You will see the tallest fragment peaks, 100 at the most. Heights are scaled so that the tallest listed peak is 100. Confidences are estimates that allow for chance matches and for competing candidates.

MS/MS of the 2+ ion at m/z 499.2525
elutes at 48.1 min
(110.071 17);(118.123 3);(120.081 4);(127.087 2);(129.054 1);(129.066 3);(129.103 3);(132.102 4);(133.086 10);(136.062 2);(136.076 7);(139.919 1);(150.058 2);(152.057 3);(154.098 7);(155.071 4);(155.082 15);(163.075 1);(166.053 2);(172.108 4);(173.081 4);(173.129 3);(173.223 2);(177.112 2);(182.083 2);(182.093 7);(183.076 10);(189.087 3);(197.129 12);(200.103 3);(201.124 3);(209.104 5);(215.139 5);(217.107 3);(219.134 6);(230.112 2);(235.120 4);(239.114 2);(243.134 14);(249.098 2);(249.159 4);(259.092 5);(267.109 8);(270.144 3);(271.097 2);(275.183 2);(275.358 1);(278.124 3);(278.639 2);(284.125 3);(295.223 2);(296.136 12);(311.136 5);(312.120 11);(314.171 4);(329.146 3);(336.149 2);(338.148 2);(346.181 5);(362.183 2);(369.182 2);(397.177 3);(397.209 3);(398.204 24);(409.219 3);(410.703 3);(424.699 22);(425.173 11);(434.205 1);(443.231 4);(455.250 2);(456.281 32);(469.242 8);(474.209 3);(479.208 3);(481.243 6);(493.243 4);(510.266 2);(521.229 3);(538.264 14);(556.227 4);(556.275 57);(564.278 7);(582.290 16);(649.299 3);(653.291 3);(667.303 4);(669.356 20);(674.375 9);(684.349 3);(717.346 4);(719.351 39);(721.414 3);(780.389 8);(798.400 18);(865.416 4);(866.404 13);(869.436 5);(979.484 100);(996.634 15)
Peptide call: QAEISAHEL
Match confidence: 99%
Other possibilities: none close
Modifications: none; Elemental formula: C42H68N12O16; Calculated monoisotopic mass: 996.4876 Da; Share of listed intensity explained: 49%; From protein: Utrophin (UTRN, P46939); Residues: 1381-1389
Annotation: 132.102 y1, 398.204 y3, 469.242 y4, 556.275 y5, 278.639 y5²⁺, 669.356 y6, 798.400 y7, 869.436 y8, 200.103 b2, 329.146 b3, 369.182 b7²⁺, 866.404 b8, 243.134 y2-H2O, 538.264 y5-H2O, 780.389 y7-H2O, 182.093 b2-H2O, 183.076 b2-NH3, 311.136 b3-H2O, 312.120 b3-NH3, 582.290 b6-H2O, 719.351 b7-H2O, 424.699 b8-H2O²⁺, 172.108 a2, 173.129 int(IS-CO), 201.124 int(IS), 209.104 int(AH), 239.114 int(HE-CO), 249.098 int(HE-H2O), 267.109 int(HE), 278.124 int(SAH-H2O), 296.136 int(SAH), 314.171 int(AEI), 338.148 int(AHE), 409.219 int(ISAH), 110.071 immonium H

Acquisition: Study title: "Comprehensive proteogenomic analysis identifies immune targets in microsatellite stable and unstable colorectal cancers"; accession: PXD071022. The specimen is from Homo sapiens. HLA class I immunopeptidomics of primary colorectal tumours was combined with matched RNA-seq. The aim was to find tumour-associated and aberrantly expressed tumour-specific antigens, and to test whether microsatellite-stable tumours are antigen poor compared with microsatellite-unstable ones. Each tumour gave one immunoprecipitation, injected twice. Measurement was carried out with no protease digestion. The data come from Orbitrap Ascend.